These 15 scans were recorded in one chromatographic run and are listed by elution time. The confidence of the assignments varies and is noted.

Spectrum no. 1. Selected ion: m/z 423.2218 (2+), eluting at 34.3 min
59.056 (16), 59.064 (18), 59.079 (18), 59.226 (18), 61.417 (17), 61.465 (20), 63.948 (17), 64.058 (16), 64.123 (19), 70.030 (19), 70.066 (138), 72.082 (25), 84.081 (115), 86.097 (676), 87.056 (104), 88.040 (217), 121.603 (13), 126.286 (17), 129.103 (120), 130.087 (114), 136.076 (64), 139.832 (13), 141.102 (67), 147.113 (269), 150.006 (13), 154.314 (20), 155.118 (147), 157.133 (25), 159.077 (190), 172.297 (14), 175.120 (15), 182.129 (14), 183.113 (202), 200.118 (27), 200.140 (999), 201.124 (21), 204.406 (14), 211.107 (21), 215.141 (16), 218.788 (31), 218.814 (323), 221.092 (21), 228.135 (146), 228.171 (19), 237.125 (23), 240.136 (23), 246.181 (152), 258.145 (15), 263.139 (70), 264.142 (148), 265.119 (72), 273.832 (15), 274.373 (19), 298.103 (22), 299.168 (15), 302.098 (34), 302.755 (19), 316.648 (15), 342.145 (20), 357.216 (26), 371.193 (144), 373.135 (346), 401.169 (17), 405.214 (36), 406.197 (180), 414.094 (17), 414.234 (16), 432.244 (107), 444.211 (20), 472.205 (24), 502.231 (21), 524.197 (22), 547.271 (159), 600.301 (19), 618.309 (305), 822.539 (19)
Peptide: NLADE[+57.0215]VK
Conf.: 0.75
Ions assigned: 147.11 y1, 246.18 y2, 432.24 y3, 547.27 y4, 618.31 y5, 228.14 b2, 299.17 b3, 129.10 y1-H2O, 130.09 y1-NH3, 228.17 y2-H2O, 414.23 y3-H2O, 600.30 y5-H2O, 211.11 b2-NH3, 87.06 a1, 200.14 a2, 302.10 int. DE[+57.0215], 373.14 int. ADE[+57.0215], 401.17 int. DE[+57.0215]V, 472.21 int. ADE[+57.0215]V, 72.08 immonium V, 84.08 immonium K-NH3, 86.10 immonium L/I, 88.04 immonium D

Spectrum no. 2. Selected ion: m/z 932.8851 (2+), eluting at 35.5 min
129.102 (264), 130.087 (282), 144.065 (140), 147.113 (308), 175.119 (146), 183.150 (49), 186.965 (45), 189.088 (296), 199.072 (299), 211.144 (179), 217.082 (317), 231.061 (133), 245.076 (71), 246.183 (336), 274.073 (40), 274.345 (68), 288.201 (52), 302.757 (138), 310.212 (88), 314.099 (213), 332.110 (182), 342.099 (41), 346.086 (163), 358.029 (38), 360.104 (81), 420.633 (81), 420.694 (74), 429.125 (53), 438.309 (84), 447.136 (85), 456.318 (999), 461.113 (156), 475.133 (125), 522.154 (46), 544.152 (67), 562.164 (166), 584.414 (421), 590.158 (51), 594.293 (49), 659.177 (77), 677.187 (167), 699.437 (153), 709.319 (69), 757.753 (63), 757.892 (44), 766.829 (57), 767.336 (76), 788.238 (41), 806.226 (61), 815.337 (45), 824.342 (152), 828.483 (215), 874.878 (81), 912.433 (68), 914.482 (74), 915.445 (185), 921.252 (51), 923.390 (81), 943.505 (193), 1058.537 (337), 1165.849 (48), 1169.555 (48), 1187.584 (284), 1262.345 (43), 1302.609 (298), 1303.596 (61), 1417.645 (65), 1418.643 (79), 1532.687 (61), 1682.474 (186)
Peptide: DTDDDDEDDEDKPLVK selected as M+1
Conf.: 0.99
Ions assigned: 147.11 y1, 246.18 y2, 456.32 y4, 584.41 y5, 699.44 y6, 828.48 y7, 943.51 y8, 1058.54 y9, 1187.58 y10, 594.29 y10++, 1302.61 y11, 1417.65 y12, 709.32 y12++, 1532.69 y13, 766.83 y13++, 824.34 y14++, 874.88 y15++, 217.08 b2, 332.11 b3, 447.14 b4, 562.16 b5, 677.19 b6, 806.23 b7, 921.25 b8, 129.10 y1-H2O, 130.09 y1-NH3, 438.31 y4-H2O, 1169.56 y10-H2O, 815.34 y14-H2O++, 199.07 b2-H2O, 314.10 b3-H2O, 429.13 b4-H2O, 544.15 b5-H2O, 659.18 b6-H2O, 1262.35 b11-H2O, 189.09 a2, 923.39 precursor-H2O++, 183.15 int. PL-CO, 211.14 int. PL, 231.06 int. DD, 245.08 int. DE, 310.21 int. PLV, 346.09 int. DDD, 360.10 int. DDE, 461.11 int. DDDD, 475.13 int. DDDE, 767.34 y13++ M+1, 1418.64 y12 M+1

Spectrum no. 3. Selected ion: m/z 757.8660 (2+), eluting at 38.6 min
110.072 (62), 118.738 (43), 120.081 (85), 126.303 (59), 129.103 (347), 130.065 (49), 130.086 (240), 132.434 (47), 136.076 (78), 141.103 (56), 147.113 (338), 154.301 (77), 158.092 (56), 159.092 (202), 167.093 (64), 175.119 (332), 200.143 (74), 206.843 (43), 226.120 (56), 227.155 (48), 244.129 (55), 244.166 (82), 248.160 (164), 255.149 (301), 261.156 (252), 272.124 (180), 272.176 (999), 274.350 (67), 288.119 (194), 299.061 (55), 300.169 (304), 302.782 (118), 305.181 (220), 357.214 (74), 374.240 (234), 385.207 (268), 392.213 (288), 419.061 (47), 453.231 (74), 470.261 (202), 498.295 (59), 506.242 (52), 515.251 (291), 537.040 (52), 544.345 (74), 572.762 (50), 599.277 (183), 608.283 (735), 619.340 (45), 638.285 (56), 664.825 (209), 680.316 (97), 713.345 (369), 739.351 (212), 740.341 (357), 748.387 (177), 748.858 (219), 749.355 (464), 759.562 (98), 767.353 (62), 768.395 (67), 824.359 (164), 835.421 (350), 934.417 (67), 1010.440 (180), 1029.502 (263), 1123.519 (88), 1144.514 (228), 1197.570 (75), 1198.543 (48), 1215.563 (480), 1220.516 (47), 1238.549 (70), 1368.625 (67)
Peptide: WIADH[+57.0215]SENLSGTK
Conf.: 0.75
Ions assigned: 147.11 y1, 248.16 y2, 305.18 y3, 392.21 y4, 619.34 y6, 748.39 y7, 835.42 y8, 1029.50 y9, 515.25 y9++, 1144.51 y10, 572.76 y10++, 1215.56 y11, 608.28 y11++, 664.83 y12++, 300.17 b2, 680.32 b5, 767.35 b6, 1010.44 b8, 1123.52 b9, 1368.63 b12, 129.10 y1-H2O, 130.09 y1-NH3, 506.24 y9-H2O++, 1197.57 y11-H2O, 1198.54 y11-NH3, 599.28 y11-H2O++, 272.18 a2, 739.35 a6, 748.86 precursor-H2O++, 749.36 precursor-NH3++, 110.07 immonium H, 159.09 immonium W

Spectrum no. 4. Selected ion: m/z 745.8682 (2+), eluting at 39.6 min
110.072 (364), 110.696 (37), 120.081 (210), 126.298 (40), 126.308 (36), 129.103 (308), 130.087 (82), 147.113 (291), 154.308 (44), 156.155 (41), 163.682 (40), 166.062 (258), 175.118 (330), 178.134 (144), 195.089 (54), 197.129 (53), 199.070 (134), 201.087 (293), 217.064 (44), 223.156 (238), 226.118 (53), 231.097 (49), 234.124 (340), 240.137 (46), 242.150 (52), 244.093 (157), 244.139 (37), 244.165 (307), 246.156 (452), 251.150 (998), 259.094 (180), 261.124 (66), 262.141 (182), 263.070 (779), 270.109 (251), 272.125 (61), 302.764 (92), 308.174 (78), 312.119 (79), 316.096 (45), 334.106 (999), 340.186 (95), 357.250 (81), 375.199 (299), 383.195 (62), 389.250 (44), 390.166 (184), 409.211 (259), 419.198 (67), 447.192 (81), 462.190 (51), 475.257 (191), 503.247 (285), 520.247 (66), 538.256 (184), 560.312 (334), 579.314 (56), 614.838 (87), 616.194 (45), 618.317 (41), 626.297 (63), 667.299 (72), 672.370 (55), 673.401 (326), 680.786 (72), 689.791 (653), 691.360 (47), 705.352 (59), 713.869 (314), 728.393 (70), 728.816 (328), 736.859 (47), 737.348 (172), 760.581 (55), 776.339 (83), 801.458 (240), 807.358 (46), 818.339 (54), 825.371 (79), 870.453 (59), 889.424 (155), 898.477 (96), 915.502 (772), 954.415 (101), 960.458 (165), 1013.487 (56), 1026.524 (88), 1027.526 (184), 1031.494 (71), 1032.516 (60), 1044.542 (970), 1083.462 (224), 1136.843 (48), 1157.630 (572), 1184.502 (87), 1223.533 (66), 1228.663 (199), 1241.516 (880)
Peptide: M[+15.9949]DALENQLK[+57.0215]EAR
Conf.: 0.75
Ions assigned: 175.12 y1, 246.16 y2, 375.20 y3, 560.31 y4, 673.40 y5, 801.46 y6, 915.50 y7, 1044.54 y8, 1157.63 y9, 579.31 y9++, 1228.66 y10, 614.84 y10++, 263.07 b2, 334.11 b3, 447.19 b4, 818.34 b7, 898.48 y7-NH3, 1026.52 y8-H2O, 1027.53 y8-NH3, 199.07 b2-CH4SO, 270.11 b3-CH4SO, 316.10 b3-H2O, 383.20 b4-CH4SO, 419.20 a4, 713.87 precursor-CH4SO++, 736.86 precursor-H2O++, 737.35 precursor-NH3++

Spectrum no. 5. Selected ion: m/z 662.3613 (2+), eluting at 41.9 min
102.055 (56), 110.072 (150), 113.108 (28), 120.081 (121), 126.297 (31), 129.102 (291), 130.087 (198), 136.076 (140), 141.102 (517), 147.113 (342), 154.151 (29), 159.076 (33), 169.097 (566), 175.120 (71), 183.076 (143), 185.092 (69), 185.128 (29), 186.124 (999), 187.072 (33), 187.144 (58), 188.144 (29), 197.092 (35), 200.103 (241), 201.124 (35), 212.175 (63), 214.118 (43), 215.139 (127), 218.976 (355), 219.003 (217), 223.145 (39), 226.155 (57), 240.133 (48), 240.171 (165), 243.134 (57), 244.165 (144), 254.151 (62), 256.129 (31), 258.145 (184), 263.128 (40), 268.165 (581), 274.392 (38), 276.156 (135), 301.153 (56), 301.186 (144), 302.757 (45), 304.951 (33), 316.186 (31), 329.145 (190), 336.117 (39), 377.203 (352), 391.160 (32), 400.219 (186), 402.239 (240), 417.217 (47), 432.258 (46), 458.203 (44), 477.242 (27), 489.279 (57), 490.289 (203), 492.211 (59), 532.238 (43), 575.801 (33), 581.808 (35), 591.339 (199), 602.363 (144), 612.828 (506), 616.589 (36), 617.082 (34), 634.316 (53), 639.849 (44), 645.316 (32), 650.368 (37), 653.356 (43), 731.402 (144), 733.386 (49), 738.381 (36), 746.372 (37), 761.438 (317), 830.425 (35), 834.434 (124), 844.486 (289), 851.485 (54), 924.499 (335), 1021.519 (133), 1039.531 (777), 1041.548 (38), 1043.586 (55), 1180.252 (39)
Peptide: VK[+57.0215]DYGLTLTEK
Conf.: 0.75
Ions assigned: 147.11 y1, 276.16 y2, 377.20 y3, 490.29 y4, 591.34 y5, 761.44 y7, 924.50 y8, 1039.53 y9, 612.83 y10++, 400.22 b3, 733.39 b6, 834.43 b7, 129.10 y1-H2O, 130.09 y1-NH3, 258.15 y2-H2O, 1021.52 y9-H2O, 268.17 b2-NH3, 653.36 precursor-H2O++, 316.19 int. TLT, 336.12 int. DYG, 102.06 immonium E, 136.08 immonium Y

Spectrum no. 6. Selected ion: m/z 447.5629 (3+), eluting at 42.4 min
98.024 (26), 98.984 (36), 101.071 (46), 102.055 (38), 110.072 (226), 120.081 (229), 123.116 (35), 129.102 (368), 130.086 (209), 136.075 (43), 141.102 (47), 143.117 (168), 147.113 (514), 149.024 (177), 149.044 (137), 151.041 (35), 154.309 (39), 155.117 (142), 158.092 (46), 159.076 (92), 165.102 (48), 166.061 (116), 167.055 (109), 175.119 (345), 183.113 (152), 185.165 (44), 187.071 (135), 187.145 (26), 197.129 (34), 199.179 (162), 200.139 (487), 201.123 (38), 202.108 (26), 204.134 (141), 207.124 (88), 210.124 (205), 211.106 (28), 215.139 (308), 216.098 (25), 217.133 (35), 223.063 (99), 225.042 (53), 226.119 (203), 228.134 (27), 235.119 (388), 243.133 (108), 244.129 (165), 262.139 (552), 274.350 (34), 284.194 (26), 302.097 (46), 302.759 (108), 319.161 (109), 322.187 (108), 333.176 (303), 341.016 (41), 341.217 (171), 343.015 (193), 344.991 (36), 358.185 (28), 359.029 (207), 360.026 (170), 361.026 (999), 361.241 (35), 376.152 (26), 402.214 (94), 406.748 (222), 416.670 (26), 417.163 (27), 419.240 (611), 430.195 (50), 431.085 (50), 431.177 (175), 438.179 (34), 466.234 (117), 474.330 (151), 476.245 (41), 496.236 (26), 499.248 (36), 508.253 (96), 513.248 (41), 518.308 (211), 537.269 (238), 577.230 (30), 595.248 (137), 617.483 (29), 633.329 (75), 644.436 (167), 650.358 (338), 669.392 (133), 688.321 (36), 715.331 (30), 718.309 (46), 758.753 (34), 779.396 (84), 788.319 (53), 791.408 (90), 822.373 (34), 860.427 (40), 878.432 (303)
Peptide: NLPHSSADVPFR selected as M+1
Conf.: 0.99
Ions assigned: 175.12 y1, 322.19 y2, 419.24 y3, 210.12 y3++, 518.31 y4, 633.33 y5, 791.41 y7, 878.43 y8, 508.25 y9++, 228.13 b2, 822.37 b8, 158.09 y1-NH3, 402.21 y3-NH3, 860.43 y8-H2O, 499.25 y9-H2O++, 211.11 b2-NH3, 200.14 a2, 595.25 int. PHSSAD, 110.07 immonium H, 120.08 immonium F

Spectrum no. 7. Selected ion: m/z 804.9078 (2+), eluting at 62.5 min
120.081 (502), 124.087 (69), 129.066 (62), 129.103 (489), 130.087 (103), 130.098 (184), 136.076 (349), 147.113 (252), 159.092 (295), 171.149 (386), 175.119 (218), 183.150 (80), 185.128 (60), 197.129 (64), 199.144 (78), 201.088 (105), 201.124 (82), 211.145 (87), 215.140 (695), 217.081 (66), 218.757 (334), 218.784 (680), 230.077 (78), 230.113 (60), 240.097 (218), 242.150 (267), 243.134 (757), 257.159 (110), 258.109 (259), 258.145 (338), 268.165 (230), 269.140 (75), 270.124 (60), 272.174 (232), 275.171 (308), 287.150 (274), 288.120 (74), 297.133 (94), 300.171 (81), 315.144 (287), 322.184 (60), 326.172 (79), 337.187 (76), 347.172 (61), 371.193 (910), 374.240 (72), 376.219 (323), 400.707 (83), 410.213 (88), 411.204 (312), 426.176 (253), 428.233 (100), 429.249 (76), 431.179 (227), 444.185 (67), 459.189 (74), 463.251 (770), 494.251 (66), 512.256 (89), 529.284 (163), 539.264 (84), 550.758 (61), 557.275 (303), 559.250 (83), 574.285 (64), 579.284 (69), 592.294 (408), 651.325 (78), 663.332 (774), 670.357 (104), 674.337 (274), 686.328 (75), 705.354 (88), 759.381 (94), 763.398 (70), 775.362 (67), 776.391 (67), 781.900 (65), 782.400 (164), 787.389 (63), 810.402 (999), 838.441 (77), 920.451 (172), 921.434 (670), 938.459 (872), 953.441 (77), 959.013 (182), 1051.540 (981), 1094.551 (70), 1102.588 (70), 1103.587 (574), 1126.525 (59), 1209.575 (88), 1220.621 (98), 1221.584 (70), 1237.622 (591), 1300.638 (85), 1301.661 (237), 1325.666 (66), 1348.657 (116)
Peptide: LEQWLQFAESTQK selected as M+1
Conf.: 0.99
Ions assigned: 147.11 y1, 275.17 y2, 376.22 y3, 463.25 y4, 592.29 y5, 663.33 y6, 810.40 y7, 938.46 y8, 1051.54 y9, 1237.62 y10, 243.13 b2, 371.19 b3, 557.28 b4, 670.36 b5, 129.10 y1-H2O, 130.09 y1-NH3, 257.16 y2-H2O, 258.15 y2-NH3, 574.29 y5-H2O, 920.45 y8-H2O, 921.43 y8-NH3, 1348.66 y11-NH3, 674.34 y11-H2O++, 539.26 b4-H2O, 215.14 a2, 201.09 int. AE, 217.08 int. ES, 230.11 int. TQ, 240.10 int. EQ-H2O, 242.15 int. LQ, 258.11 int. EQ, 272.17 int. WL-CO, 287.15 int. QW-CO, 288.12 int. AES, 300.17 int. WL, 315.14 int. QW, 347.17 int. QFA, 426.18 int. EQW-H2O, 428.23 int. QWL, 444.19 int. EQW, 120.08 immonium F, 159.09 immonium W

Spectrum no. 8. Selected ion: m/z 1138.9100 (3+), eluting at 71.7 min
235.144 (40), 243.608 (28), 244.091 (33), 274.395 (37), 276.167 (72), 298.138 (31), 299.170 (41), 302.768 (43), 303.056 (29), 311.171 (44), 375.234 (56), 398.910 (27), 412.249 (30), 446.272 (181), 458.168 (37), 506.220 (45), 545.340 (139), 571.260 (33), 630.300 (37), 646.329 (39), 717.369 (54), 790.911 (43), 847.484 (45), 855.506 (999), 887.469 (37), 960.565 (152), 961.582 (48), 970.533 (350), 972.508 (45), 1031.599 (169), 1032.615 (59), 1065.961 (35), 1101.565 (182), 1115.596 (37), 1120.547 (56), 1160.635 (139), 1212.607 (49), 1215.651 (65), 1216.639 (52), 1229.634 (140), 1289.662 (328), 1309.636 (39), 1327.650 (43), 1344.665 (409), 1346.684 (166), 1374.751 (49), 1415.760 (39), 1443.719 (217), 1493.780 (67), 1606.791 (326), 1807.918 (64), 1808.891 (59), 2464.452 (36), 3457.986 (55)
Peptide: ALNLLHGQLAEEGFSQVYVDQMDPNVVAVTR selected as M+1
Conf.: 0.95
Ions assigned: 276.17 y2, 375.23 y3, 446.27 y4, 545.34 y5, 855.51 y8, 970.53 y9, 1101.57 y10, 1229.63 y11, 1344.67 y12, 1443.72 y13, 1606.79 y14, 299.17 b3, 412.25 b4, 847.48 b8, 960.57 b9, 1031.60 b10, 1160.64 b11, 1289.66 b12, 1346.68 b13, 1493.78 b14, 790.91 b15++, 1807.92 b17, 1212.61 y11-NH3, 1327.65 y12-NH3, 244.09 int. DQ, 311.17 int. PNV, 458.17 int. MDPN, 506.22 int. YVDQ

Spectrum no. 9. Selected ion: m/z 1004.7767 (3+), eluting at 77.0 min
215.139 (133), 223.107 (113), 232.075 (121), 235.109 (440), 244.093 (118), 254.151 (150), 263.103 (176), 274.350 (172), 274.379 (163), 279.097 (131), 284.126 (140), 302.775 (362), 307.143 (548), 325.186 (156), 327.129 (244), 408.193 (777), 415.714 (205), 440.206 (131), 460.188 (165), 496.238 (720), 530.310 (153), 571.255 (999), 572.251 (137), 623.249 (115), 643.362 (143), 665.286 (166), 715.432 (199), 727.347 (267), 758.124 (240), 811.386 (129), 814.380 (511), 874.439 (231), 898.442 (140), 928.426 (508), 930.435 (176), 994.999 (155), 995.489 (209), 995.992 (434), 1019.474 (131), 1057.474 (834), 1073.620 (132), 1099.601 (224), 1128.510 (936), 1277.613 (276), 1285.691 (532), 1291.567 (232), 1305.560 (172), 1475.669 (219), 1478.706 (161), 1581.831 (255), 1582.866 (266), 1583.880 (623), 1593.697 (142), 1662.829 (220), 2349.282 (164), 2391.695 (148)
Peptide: SIYDFGYC[+57.0215]ALDLTNSYAENSGVYTC[+57.0215]K selected as M+1
Conf.: 0.90
Ions assigned: 307.14 y2, 408.19 y3, 571.26 y4, 727.35 y6, 814.38 y7, 928.43 y8, 1057.47 y9, 1128.51 y10, 1291.57 y11, 1593.70 y14, 1305.56 b11, 665.29 b6-H2O, 460.19 int. C[+57.0215]ALD

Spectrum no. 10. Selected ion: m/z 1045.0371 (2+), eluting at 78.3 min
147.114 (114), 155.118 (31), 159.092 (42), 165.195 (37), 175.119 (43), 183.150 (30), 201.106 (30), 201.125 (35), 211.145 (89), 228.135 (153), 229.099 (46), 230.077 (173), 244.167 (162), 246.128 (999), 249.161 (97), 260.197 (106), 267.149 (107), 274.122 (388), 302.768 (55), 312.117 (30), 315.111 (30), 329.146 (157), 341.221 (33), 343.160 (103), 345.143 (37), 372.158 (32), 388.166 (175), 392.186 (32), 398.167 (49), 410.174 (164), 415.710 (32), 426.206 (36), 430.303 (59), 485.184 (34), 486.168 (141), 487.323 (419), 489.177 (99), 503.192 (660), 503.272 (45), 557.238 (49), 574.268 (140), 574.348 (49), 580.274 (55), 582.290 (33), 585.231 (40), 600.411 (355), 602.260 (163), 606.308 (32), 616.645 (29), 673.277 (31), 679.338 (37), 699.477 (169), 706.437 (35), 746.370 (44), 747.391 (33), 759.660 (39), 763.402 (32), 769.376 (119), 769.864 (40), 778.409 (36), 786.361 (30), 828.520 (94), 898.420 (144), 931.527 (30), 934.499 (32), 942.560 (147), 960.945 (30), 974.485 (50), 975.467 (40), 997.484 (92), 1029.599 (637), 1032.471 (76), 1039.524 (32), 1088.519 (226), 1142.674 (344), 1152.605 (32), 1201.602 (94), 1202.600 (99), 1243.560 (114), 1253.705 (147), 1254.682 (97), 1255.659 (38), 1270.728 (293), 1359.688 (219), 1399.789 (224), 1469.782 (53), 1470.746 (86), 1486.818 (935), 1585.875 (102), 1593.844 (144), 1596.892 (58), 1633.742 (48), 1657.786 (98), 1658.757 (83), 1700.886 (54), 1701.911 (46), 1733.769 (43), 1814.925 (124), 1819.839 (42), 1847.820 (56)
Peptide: C[+57.0215]INDVSEQISNEVLGGLLK selected as M+1
Conf.: 0.99
Ions assigned: 147.11 y1, 260.20 y2, 430.30 y4, 487.32 y5, 600.41 y6, 699.48 y7, 828.52 y8, 942.56 y9, 1029.60 y10, 1142.67 y11, 1270.73 y12, 1399.79 y13, 1486.82 y14, 1585.88 y15, 1700.89 y16, 1814.93 y17, 274.12 b2, 388.17 b3, 503.19 b4, 602.26 b5, 1658.76 b15, 1253.71 y12-NH3, 1469.78 y14-NH3, 485.18 b4-H2O, 486.17 b4-NH3, 585.23 b5-NH3, 246.13 a2, 574.27 a5, 201.13 int. IS, 228.14 int. IN, 230.08 int. ND, 329.15 int. NDV, 341.22 int. LGGL, 343.16 int. IND, 345.14 int. SEQ

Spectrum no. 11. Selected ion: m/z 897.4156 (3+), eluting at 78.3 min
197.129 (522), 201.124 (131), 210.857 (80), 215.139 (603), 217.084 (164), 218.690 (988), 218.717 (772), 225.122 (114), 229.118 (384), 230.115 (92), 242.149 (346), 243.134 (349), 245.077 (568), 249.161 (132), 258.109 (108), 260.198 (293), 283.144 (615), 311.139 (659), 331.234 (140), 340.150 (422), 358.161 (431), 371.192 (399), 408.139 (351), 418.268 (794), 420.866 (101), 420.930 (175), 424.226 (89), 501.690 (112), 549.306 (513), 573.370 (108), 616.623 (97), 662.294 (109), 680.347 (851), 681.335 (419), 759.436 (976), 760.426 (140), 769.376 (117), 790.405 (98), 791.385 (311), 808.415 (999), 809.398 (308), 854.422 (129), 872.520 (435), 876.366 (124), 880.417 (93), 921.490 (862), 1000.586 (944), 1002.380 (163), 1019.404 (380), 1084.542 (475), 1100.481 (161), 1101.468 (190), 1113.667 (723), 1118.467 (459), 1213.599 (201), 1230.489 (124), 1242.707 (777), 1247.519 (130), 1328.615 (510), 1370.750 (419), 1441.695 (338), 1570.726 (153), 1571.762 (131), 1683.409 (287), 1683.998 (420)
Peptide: EIDTNM[+15.9949]NGQVELDEYLQMMSAIK selected as M+2
Conf.: 0.98
Ions assigned: 260.20 y2, 331.23 y3, 418.27 y4, 549.31 y5, 680.35 y6, 808.42 y7, 921.49 y8, 1084.54 y9, 1213.60 y10, 1328.62 y11, 1441.70 y12, 1570.73 y13, 243.13 b2, 358.16 b3, 1019.40 b9, 1118.47 b10, 1247.52 b11, 201.12 y4-NH3++, 790.41 y7-H2O, 791.39 y7-NH3, 225.12 b2-H2O, 340.15 b3-H2O, 1002.38 b9-NH3, 1100.48 b10-H2O, 1101.47 b10-NH3, 1230.49 b11-NH3, 215.14 a2, 217.08 int. DT, 229.12 int. ID, 242.15 int. LQ, 245.08 int. DE, 408.14 int. DEY

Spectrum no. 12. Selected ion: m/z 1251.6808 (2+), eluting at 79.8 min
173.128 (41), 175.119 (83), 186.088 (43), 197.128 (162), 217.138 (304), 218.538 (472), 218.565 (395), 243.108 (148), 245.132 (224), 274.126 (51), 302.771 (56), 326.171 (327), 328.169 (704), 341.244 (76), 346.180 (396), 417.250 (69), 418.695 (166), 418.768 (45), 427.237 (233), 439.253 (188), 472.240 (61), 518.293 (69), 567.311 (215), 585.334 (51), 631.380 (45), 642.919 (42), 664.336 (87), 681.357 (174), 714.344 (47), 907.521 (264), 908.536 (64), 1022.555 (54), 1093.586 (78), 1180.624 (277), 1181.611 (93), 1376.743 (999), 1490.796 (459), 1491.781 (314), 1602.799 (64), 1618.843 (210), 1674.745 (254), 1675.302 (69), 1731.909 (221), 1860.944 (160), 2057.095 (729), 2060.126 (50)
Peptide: MITVPVELQNPVSADYLLTLER selected as M+1
Conf.: 0.99
Ions assigned: 175.12 y1, 417.25 y3, 518.29 y4, 631.38 y5, 907.52 y7, 1022.56 y8, 1093.59 y9, 1180.62 y10, 1376.74 y12, 1490.80 y13, 1618.84 y14, 1731.91 y15, 2057.10 y18, 245.13 b2, 346.18 b3, 328.17 b3-H2O, 427.24 b4-H2O, 217.14 a2, 197.13 int. VP, 243.11 int. QN, 326.17 int. PVE, 439.25 int. PVEL, 567.31 int. PVELQ, 681.36 int. PVELQN

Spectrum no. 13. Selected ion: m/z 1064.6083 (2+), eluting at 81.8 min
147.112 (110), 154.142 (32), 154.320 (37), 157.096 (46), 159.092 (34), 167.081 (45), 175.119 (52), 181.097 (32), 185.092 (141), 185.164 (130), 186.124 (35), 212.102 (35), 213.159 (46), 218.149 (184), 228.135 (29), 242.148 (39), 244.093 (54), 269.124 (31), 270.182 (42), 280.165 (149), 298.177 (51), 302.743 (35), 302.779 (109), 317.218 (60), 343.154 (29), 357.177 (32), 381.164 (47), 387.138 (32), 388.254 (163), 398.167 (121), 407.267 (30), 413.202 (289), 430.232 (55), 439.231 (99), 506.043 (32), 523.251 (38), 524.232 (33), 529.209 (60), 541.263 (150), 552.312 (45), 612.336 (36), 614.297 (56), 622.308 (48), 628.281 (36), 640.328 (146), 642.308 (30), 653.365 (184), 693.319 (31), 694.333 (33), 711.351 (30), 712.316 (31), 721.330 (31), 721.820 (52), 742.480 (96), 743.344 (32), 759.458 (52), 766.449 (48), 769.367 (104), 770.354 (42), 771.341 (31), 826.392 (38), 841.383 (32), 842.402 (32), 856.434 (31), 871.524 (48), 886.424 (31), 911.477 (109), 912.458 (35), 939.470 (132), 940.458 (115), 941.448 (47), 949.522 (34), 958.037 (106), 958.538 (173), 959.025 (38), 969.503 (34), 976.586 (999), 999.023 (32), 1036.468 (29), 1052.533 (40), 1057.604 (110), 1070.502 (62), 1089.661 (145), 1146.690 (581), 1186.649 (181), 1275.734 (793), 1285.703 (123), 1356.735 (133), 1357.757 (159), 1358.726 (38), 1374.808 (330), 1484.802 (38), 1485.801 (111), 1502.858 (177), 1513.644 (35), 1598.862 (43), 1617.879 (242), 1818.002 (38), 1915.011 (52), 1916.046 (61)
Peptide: LVPSIDQVEGLPLLTLYTR selected as M+1
Conf.: 0.99
Ions assigned: 175.12 y1, 439.23 y3, 552.31 y4, 653.37 y5, 766.45 y6, 976.59 y8, 1089.66 y9, 1146.69 y10, 1275.73 y11, 1374.81 y12, 1502.86 y13, 1617.88 y14, 1818.00 y16, 958.04 y17++, 213.16 b2, 1357.76 y12-NH3, 949.52 y17-NH3++, 185.16 a2, 157.10 int. PS-CO, 167.08 int. PS-H2O, 185.09 int. PS, 228.14 int. QV, 244.09 int. DQ, 280.17 int. PSI-H2O, 298.18 int. PSI, 357.18 int. IDQ, 413.20 int. PSID, 541.26 int. PSIDQ, 640.33 int. PSIDQV, 958.54 y17++ M+1

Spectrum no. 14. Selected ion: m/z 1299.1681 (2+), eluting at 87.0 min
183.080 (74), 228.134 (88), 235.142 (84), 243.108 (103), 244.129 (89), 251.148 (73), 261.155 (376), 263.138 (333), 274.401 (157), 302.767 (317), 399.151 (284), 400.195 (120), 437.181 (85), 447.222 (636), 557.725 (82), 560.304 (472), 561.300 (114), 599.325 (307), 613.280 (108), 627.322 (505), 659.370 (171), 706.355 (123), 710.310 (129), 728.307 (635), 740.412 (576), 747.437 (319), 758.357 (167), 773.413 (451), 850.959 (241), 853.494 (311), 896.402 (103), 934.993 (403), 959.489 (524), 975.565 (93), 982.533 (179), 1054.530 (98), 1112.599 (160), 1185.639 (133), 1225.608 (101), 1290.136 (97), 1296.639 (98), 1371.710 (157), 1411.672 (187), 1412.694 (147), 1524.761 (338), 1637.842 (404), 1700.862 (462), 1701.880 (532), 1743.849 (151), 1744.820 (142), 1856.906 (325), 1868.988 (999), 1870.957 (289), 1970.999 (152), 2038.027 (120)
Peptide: VYVQHLLEQDADLIWNVIGENK selected as M+1
Conf.: 0.99
Ions assigned: 261.16 y2, 447.22 y4, 560.30 y5, 659.37 y6, 773.41 y7, 959.49 y8, 1185.64 y10, 1371.71 y12, 1743.85 y15, 1856.91 y16, 263.14 b2, 627.32 b5, 740.41 b6, 853.49 b7, 982.53 b8, 1225.61 b10, 1296.64 b11, 1411.67 b12, 706.36 b12++, 1524.76 b13, 1637.84 b14, 244.13 y2-NH3, 235.14 a2, 599.33 a5, 1290.14 precursor-NH3++, 228.13 int. VQ, 251.15 int. HL, 400.20 int. WNV

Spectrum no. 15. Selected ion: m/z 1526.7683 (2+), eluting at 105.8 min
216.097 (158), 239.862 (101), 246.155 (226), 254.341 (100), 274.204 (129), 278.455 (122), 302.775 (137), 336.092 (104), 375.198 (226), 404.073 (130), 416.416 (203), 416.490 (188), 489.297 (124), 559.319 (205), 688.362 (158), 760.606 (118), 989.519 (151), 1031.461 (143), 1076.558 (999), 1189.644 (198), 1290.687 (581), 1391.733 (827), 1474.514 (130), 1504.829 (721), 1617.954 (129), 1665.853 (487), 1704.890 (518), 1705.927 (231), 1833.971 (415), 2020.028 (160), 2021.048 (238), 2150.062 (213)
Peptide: SQIDTTQQEWESLLTTISSTIEAIEAR selected as M+2
Conf.: 0.99
Ions assigned: 246.16 y2, 375.20 y3, 559.32 y5, 688.36 y6, 989.52 y9, 1076.56 y10, 1189.64 y11, 1290.69 y12, 1391.73 y13, 1504.83 y14, 1833.97 y17, 216.10 b2, 1031.46 b9

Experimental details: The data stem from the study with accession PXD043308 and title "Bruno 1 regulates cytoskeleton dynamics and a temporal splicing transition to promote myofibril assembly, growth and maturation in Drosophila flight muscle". This one is from Drosophila melanogaster. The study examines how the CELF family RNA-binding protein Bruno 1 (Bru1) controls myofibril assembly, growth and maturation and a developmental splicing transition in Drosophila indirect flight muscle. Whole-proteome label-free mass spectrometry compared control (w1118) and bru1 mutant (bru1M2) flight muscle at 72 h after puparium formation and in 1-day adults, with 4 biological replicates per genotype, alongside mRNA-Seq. Sample conditions: material: flight muscle. enzyme=trypsin. Recorded with HCD fragmentation (instrument: Q Exactive HF).